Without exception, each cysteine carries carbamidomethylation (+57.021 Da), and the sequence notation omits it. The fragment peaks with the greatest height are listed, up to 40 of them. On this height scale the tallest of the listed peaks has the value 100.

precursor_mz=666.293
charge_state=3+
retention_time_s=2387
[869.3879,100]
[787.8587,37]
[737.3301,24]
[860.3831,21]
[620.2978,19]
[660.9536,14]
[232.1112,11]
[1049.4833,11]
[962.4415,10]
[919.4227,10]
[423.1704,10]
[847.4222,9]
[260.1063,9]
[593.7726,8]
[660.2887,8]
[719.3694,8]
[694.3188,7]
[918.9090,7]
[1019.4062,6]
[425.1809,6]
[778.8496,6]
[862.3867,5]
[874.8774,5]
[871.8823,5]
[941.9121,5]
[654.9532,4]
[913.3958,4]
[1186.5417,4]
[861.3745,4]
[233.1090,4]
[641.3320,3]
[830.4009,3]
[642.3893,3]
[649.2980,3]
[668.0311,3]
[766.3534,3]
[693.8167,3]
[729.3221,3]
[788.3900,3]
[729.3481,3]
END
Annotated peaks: y4 at 620.30, y5 +V at 719.37, y6 +Q at 847.42, y7 +D at 962.44, y8 +S at 1049.48, y9 +H at 1186.54, y9++ at 593.77, y11++ +AE at 693.82, y12++ +S at 737.33, y13++ +T at 787.86, y14++ +Y at 869.39, y15++ +V at 918.91, b2 +CV at 260.11, b3 +Y at 423.17, y6-NH3 at 830.40, y10-H2O++ at 649.30, y13-H2O++ at 778.85, y14-H2O++ at 860.38, a2 at 232.11, parent-H2O+++ at 660.29, SAEH internal at 425.18
ID: CVYTSAEHSDQVWCVR
Chance of being right: 99%
Modified residues: only the fixed ones | Monoisotopic mass: 1995.8567 Da | Backbone bonds with an ion: 11 of 15

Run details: Species sampled: Adineta vaga. Sample conditions: material: whole animal soluble protein extract. Cleavage enzyme: trypsin. Mass spectrometer: timsTOF Pro.